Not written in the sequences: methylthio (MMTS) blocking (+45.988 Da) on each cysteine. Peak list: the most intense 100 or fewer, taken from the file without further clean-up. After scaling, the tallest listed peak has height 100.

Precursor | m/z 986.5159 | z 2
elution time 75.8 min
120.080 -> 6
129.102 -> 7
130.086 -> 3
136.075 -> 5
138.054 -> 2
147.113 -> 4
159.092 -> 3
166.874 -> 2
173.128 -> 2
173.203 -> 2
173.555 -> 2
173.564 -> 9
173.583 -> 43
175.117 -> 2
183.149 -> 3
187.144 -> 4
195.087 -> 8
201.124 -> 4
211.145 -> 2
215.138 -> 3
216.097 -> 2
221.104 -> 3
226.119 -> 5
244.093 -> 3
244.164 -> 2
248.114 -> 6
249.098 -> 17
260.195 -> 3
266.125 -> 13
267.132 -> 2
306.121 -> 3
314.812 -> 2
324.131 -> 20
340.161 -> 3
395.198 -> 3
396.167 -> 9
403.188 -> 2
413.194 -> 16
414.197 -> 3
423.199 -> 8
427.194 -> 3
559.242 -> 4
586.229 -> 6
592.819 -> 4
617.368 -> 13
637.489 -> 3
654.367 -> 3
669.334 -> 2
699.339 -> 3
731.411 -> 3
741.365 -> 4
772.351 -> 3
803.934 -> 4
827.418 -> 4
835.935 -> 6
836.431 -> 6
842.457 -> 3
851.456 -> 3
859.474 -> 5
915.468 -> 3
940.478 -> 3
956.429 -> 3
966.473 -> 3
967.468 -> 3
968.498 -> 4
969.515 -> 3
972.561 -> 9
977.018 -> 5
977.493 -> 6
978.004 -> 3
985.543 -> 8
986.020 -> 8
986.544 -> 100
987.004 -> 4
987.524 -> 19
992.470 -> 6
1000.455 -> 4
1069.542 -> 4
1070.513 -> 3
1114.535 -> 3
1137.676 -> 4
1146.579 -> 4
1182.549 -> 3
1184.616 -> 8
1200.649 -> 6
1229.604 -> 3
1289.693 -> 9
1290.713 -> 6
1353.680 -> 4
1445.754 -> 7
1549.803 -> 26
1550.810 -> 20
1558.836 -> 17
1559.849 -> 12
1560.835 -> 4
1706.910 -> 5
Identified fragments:
y5+	617.368
y8+	972.561
y1-H2O+	129.102
y12+	1445.754
prec-H2O++	977.493
y10+	1200.649
y14++ isotope	836.431
y14++	835.935
y7+	859.474
a2+	187.144
y14-CH4SO++	803.934
y1+	147.113
y14-NH3++	827.418
y7-NH3+	842.457
y2+	260.195
b7+	772.351
y6+	731.411
y1-NH3+	130.086
b2+	215.138
Assignment: TISPQNMDILQNPLM[Oxidation]IK
Match confidence: secure
Modified residues: oxidation on M15
Calculated mass: 1971.0169 Da
Error: +0.2 ppm
Backbone bonds with an ion: 10 of 16
From protein: Alpha-N-acetylgalactosaminidase (Naga, Q9QWR8)
Location: 288-304
Measured neutral mass: 1971.017 Da
Probable co-eluting peptide: QHFPATPLLDYALEVEK (2+, m/z 986.01): b2+ 266.125, b3+ 413.194, y8+ 966.473, y11+ 1289.693, y14+ 1558.836

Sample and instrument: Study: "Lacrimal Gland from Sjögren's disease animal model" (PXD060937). Biological source: Mus musculus. Lacrimal glands lysed in 8 M urea buffer, sonicated; 200 µg protein digested with trypsin/Lys-C on S-Trap; nanoLC (C18, 120 min gradient) on Orbitrap Fusion, DDA top-20 HCD, label-free quantitation. The sample: material: lacrimal gland; strain: BALB/c; health: healthy control; time: 38 weeks of age; extract: urea lysate, S-Trap tryptic digest. enzyme=trypsin. MS/MS on Orbitrap Fusion ETD, fragmentation by HCD.